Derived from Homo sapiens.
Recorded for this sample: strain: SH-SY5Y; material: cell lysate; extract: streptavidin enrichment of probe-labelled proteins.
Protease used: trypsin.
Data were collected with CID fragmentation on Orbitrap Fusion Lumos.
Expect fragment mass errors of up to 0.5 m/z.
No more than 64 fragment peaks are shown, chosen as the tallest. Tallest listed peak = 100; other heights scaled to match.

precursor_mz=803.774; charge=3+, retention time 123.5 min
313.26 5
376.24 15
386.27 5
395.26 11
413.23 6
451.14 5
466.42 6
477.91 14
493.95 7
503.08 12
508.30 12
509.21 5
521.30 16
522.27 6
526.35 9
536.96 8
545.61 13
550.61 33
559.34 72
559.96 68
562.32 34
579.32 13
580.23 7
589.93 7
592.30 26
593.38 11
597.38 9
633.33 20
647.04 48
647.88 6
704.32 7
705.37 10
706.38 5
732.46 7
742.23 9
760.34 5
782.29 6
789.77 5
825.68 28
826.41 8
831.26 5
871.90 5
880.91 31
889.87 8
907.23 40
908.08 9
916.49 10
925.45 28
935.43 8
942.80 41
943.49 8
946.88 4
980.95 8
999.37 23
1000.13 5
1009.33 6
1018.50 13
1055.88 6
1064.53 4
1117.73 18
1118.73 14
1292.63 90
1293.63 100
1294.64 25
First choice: SVLLLAYK(+229.16)PMEGNFEEIAR (0.90)
Calculated monoisotopic mass: 2408.2977 Da
Matched intensity: 46%
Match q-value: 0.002
From protein: DNA damage-binding protein 1 (DDB1, Q16531)
Measured neutral mass: 2408.300 Da
Peak assignments:
y8: 935.43
y9 +E: 1064.53
y11 +PM: 1292.63
y11^2: 647.04
y12^2 +K(+229.16): 825.68
y13^2 +Y: 907.23
y14^2 +A: 942.80
y15^2 +L: 999.37
y16^2 +L: 1055.88
y16^3: 704.32
b4: 413.23
b5 +L: 526.35
b6 +A: 597.38
b7 +Y: 760.34
b8 +K(+229.16): 1117.73
b8^2: 559.34
b4-H2O: 395.26
b5-H2O: 508.30
b6-H2O: 579.32
a7: 732.46
y12^3 or b8-H2O^2: 550.61
b5-H2O iso1: 509.21
b6-H2O iso1: 580.23
b8 iso1: 1118.73